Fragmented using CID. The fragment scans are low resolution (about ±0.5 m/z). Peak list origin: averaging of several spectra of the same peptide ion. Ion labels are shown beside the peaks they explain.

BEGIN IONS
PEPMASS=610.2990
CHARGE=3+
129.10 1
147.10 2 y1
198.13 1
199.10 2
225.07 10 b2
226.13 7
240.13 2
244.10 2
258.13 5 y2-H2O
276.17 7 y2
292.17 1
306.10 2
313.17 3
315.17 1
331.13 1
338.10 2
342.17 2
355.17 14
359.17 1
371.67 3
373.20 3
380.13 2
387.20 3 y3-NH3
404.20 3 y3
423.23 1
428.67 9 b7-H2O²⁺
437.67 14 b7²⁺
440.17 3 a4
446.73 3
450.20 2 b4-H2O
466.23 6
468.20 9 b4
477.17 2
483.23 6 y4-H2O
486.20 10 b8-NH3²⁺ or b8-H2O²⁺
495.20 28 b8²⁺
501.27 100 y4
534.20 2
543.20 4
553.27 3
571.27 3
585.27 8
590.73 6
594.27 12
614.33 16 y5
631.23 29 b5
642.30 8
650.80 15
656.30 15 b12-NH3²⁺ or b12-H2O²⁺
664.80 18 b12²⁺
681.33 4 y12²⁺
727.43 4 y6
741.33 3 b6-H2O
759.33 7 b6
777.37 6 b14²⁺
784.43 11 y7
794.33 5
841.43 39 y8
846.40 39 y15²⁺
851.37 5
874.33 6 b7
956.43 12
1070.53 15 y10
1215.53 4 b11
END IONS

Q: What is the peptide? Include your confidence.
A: {"HSENYKDNGGLIPQEK": "99%"}